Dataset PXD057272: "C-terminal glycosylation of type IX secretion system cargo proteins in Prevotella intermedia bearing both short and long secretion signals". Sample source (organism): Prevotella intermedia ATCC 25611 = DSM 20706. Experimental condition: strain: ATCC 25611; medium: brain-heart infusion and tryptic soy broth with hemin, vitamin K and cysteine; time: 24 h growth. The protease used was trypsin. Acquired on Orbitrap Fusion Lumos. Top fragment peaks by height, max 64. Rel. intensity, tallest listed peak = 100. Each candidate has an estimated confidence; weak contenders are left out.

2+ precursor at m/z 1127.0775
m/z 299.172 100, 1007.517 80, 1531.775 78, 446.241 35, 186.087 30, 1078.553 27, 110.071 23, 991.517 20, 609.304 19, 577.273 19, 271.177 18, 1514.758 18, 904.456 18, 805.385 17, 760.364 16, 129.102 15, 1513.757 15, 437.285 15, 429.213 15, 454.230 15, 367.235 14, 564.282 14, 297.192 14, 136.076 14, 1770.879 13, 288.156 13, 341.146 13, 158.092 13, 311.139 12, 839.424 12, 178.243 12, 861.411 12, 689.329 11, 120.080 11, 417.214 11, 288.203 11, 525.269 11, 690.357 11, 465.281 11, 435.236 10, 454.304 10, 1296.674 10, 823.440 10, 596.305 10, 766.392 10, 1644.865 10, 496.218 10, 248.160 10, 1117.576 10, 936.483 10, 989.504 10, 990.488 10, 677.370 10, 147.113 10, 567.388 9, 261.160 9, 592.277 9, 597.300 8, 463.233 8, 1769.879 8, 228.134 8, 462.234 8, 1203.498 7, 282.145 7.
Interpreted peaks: none
Candidate sequences: unknown
Precursor neutral mass: 2252.140 Da